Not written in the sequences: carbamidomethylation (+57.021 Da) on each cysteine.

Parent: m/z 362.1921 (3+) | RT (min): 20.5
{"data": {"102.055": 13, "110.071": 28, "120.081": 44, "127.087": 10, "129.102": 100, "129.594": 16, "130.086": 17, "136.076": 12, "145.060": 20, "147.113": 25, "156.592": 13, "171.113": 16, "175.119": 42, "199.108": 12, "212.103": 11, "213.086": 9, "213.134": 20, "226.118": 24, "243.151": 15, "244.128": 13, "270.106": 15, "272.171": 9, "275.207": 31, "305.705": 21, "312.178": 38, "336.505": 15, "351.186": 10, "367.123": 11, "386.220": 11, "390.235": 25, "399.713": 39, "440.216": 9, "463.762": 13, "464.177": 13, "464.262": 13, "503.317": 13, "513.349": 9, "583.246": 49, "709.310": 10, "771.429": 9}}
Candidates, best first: {"TPN(deam)GPNIDKK": "98%"}
Modified residues: deamidation on N3
Formula: C46H77N13O17
Intensity explained: 36%
Bonds covered: 6 of 9
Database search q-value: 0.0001
Protein match: Heat shock protein 105 kDa (HSPH1, Q92598)
Measured neutral mass: 1083.554 Da
Order not fixed by the main ion series: T1-P2, G4-N6
Fragment annotation:
* 129.102 = y1-H2O
* 275.207 = y2
* 390.235 = y3
* 147.113 = y1
* 130.086 = y1-NH3
* 171.113 = a2
* 129.594 = y2-NH3++
* 270.106 = int(PN(deam)G)
* 503.317 = y4
* 199.108 = b2
* 386.220 = y7++
* 440.216 = int(PNID)
* 771.429 = y7

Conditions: Sample origin: Homo sapiens. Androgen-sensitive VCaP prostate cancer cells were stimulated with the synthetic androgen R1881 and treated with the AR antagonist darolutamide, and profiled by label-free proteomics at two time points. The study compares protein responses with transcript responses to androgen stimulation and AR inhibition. Sample conditions: strain: VCaP; material: prostate cancer cell line. The peptides result from digestion with trypsin. MS/MS on Q Exactive Plus, fragmentation by HCD.